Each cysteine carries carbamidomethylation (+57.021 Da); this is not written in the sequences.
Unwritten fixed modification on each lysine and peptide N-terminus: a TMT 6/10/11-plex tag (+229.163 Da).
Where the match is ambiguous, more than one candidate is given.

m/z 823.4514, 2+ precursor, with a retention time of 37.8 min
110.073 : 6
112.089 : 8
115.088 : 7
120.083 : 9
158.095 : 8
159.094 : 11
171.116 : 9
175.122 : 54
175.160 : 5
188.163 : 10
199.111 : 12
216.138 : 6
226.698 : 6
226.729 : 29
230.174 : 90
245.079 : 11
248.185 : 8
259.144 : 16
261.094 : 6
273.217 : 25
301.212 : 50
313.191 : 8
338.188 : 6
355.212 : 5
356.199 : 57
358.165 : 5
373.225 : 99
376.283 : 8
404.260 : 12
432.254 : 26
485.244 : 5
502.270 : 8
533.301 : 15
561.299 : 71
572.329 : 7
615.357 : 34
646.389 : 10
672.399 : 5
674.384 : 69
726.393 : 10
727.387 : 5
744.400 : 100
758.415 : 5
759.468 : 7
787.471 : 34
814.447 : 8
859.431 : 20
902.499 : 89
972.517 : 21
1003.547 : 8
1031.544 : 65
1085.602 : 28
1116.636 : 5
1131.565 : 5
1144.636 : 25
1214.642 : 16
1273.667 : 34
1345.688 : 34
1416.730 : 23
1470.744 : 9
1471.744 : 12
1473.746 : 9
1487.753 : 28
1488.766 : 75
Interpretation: AMELIDELEPTR, high
Calculated mass: 1644.8596 Da | Bond coverage: 10 of 11 | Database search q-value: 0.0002 | Measured neutral mass: 1644.888 Da | Stretches of unproven order: P10-T11
Identified fragments: 175.122: y1; 373.225: y3; 502.270: y4; 615.357: y5; 744.400: y6; 859.431: y7; 972.517: y8; 1085.602: y9; 1214.642: y10; 1345.688: y11; 301.212: b1; 432.254: b2; 561.299: b3; 674.384: b4; 787.471: b5; 902.499: b6; 1031.544: b7; 1144.636: b8; 1273.667: b9; 158.095: y1-17; 259.144: y2-17; 355.212: y3-18; 356.199: y3-17; 485.244: y4-17; 726.393: y6-18; 273.217: a1; 404.260: a2; 533.301: a3; 646.389: a4; 759.468: a5; 1003.547: a7; 1116.636: a8; 814.447: precursor-18^2+; 171.116: int PT-28; 199.111: int PT; 245.079: int DE; 261.094: int ME; 358.165: int IDE; 112.089: immonium R-17; 230.174: whole tag; 727.387: y6-18 13C

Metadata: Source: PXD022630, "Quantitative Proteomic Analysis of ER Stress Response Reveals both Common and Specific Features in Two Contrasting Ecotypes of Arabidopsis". Sample origin: Arabidopsis thaliana. The sample: material: whole seedlings. The proteins underwent trypsin digestion. These are HCD spectra acquired on Q Exactive.